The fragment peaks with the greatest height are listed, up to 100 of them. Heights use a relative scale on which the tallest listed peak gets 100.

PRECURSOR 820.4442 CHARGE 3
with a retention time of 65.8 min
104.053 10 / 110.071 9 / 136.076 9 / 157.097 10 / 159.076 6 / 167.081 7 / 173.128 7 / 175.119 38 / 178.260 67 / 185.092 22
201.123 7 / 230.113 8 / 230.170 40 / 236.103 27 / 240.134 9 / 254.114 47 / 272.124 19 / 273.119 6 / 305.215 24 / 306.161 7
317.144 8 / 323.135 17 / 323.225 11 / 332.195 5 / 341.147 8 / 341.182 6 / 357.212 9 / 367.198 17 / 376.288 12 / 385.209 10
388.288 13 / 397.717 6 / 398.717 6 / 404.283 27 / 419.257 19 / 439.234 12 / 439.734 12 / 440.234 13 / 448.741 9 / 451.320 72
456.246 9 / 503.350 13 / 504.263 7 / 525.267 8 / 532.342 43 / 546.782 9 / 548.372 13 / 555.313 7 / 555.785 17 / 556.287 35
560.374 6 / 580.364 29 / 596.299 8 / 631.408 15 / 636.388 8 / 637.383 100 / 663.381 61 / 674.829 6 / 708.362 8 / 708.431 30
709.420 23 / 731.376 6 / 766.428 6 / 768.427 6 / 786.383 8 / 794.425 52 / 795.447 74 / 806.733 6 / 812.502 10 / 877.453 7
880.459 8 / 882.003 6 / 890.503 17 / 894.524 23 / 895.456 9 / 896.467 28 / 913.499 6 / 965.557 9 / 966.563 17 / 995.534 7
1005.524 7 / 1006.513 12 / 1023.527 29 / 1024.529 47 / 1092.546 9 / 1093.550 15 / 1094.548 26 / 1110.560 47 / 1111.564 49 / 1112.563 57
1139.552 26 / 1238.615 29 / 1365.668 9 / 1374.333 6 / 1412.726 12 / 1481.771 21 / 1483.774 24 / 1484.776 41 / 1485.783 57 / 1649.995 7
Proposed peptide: [+304.2071]-NIMMTQSPSSLAVSAGEK[+304.2071] (near certain)
PTMs: a TMTpro tag on the N-terminus and a TMTpro tag on K18 | Elemental formula: C92[13C]14H181N23[15N]4O34S2 | Theoretical neutral mass: 2458.3057 Da | Cleavages seen: 12 of 17 | Protein: Immunoglobulin kappa chain variable 8-27 (Igkv8-27, A0A0G2JF28) | Species: Mus musculus | Order taken from the database: T5-Q6, P8-L11, S14-A15
Interpreted peaks: 637.383 y3; 795.447 y5; 451.320 y1; 663.381 b3; 1112.563 b7+2i; 794.425 b4; 1111.564 b7+i; 254.114 internal SPS-H2O; 1110.560 b7; 532.342 b2; 580.364 y2; 1023.527 b6; 305.215 whole tag; 894.524 y6; 419.257 b1; 272.124 internal SPS; 385.209 internal PSSL; 104.053 Imm-M; 1092.546 b7-H2O; 965.557 y7; 456.246 internal PSSLA; 317.144 internal TQS; 1005.524 b6-H2O; 555.313 internal PSSLAV; 877.453 b5-H2O; 995.534 a6; 766.428 a4

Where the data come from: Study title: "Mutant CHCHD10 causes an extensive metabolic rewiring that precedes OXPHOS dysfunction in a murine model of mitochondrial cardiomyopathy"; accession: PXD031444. Sample from Mus musculus. Enzyme used for proteolysis: trypsin. Peptides were fragmented with HCD and the spectra were recorded on Orbitrap Fusion Lumos.